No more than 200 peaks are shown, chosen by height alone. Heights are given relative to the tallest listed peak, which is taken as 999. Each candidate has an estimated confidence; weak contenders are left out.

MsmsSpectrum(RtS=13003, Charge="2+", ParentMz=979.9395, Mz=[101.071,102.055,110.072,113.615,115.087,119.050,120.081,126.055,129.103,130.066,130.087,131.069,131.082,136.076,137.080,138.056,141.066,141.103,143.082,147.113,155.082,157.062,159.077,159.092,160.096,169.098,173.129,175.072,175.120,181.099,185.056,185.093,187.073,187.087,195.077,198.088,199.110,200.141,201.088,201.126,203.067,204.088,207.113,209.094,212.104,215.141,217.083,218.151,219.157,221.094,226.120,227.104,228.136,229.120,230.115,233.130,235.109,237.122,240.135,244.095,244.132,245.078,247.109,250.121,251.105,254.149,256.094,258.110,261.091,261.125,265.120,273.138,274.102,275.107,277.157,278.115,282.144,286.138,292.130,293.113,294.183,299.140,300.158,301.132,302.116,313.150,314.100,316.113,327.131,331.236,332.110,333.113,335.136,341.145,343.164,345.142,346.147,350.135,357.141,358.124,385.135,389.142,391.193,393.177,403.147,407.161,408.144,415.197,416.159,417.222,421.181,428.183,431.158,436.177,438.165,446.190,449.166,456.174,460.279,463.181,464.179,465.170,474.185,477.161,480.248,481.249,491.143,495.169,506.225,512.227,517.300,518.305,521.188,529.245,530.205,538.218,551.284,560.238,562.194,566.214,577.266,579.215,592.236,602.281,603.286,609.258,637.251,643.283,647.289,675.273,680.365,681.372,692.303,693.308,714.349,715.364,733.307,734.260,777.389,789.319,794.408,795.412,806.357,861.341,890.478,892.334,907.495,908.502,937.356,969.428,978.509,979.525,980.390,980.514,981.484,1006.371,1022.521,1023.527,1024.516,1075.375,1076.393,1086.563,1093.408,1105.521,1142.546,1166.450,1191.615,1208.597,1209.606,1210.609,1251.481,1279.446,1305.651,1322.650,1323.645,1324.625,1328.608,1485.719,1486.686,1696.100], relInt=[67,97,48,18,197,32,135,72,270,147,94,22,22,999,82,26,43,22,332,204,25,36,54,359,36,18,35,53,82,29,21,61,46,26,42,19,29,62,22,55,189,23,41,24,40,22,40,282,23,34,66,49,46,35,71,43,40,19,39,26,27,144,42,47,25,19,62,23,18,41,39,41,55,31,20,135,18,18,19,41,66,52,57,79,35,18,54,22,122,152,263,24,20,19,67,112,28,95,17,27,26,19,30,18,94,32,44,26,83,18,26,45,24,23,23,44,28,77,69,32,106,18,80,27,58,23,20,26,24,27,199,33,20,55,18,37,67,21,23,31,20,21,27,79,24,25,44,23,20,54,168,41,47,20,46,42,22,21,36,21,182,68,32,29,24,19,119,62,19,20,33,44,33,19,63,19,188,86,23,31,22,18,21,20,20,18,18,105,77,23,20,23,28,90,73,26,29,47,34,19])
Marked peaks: y_1 +K 147.113, y_2 +A 218.151, y_3 +I 331.236, y_4 +E 460.279, y_5 +G 517.300, y_6 +Y 680.365, y_7 +N 794.408, y_8 +L 907.495, y_9 +D 1022.521, y_10 +W 1208.597, y_11 +N 1322.650, y_12 +Y 1485.719, b_2 +AA 143.082, b_3 +S 230.115, b_4 +D 345.142, b_5 +E 474.185, b_6 +Y 637.251, y_1-H2O 129.103, y_1-NH3 130.087, y_2-H2O 200.141, y_2-NH3 201.126, b_3-H2O 212.104, b_4-H2O 327.131, b_5-H2O 456.174, b_7-NH3 734.260, a_2 115.087, a_5 446.190, a_6 609.258, internal-AS-CO 131.082, internal-AS-H2O 141.066, internal-AS 159.077, internal-SD-CO 175.072, internal-SD-H2O 185.056, internal-GE 187.073, internal-SD 203.067, internal-DE-CO 217.083, internal-YG 221.094, internal-LN 228.136, internal-DL 229.120, internal-DE 245.078, internal-YN-CO 250.121, internal-ASD-H2O 256.094, internal-EY-CO 265.120, internal-NW-CO 273.138, internal-ASD 274.102, internal-YN 278.115, internal-GEI-H2O 282.144, internal-EY 293.113, internal-GEI 300.158, internal-NW 301.132, internal-WD 302.116, internal-SDE-H2O 314.100, internal-SDE 332.110, internal-NYG 335.136, internal-DLN 343.164, internal-YGE 350.135, internal-ASDE 403.147, internal-EYN 407.161, internal-DEY 408.144, internal-WDL 415.197, internal-NWD 416.159, internal-NYGE 464.179, internal-DLNY 506.225, internal-NWDL 529.245, imm E 102.055, imm Y 136.076, imm W 159.092, imm Y iso1 137.080, imm W iso1 160.096, y_2 iso1 219.157, internal-SDE iso1 333.113, b_4 iso1 346.147, y_5 iso1 518.305, y_6 iso1 681.372, y_7 iso1 795.412, y_8 iso1 908.502, y_9 iso1 1023.527, y_10 iso1 1209.606, y_10 iso2 1210.609, y_11 iso1 1323.645
Assignment: AASDEYNWDLNYGEIAK
Certainty: 99%
Not ruled out: none
PTMs: none; Chemical formula: C87H123N21O31; Calculated mass: 1957.8694 Da; Precursor mass error: -2.5 ppm; Order taken from the database: none

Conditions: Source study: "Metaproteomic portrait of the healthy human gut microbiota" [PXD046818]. Re-analysis of ten public label-free fecal metaproteomics datasets from healthy adults across several countries, aiming to define core and variable gut microbial functions and taxon contributions to metabolic pathways. Results are rank-based or averaged across datasets because preparation and analytical methods differ. Recorded for this sample: organism: human gut metagenome; material: feces; clinical group: healthy. Enzymatic digestion was performed using trypsin. Instrument used: orbitrap. Fragmentation used: HCD.